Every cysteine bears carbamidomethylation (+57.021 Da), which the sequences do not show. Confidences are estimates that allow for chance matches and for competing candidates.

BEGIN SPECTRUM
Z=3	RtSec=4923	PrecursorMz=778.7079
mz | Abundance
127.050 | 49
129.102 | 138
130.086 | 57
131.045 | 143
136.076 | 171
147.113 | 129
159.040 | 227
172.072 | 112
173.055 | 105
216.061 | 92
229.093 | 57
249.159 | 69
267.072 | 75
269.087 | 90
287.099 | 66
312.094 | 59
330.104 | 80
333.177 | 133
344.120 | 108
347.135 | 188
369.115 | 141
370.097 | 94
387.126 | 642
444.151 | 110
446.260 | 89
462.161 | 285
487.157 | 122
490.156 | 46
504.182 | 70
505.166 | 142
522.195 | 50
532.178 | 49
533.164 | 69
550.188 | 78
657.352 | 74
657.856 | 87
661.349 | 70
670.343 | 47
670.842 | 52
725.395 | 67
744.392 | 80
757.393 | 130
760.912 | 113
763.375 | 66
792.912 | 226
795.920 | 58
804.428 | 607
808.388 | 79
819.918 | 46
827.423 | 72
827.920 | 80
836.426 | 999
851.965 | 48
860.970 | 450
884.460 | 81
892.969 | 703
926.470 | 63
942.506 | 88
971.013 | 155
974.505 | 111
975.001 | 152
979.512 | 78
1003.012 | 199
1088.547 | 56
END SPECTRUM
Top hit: (+43.01)-DGNGYISAAELRHVM(+15.99)TNLGEK
Confidence in the match: 75%
Precursor neutral mass: 2333.102 Da
Explained peaks: 836.426 [y15++]; 892.969 [y16++]; 387.126 [b4+]; 804.428 [y15-CH4SO++]; 860.970 [y16-CH4SO++]; 159.040 [b1+]; 792.912 [y14++]; 1003.012 [y18++]; 136.076 [imm(Y)]; 971.013 [y18-CH4SO++]; 975.001 [y17++ M+1]; 131.045 [a1+]; 369.115 [b4-H2O+]; 129.102 [y1-H2O+]; 333.177 [y3+]; 757.393 [y13++]; 147.113 [y1+]; 760.912 [y14-CH4SO++]; 172.072 [int. GN]; 974.505 [y17++]; 370.097 [b4-NH3+]; 216.061 [b2+]; 446.260 [y4+]; 942.506 [y17-CH4SO++]; 657.856 [y11++ M+1]; 884.460 [y16-NH3++]; 744.392 [y7-CH4SO+]; 827.920 [y15-NH3++]; 330.104 [b3+]; 808.388 [y7+]; 550.188 [b5+]; 657.352 [y11++]; 827.423 [y15-H2O++]; 661.349 [y6+]; 533.164 [b5-NH3+]; 725.395 [y13-CH4SO++]; 312.094 [b3-H2O+]; 229.093 [int. GNG]; 130.086 [y1-NH3+]; 1088.547 [y20++]; 522.195 [a5+]; 532.178 [b5-H2O+]

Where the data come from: Enzyme: trypsin. The peptide ions were fragmented by HCD; the mass spectrometer was Orbitrap Exploris 480.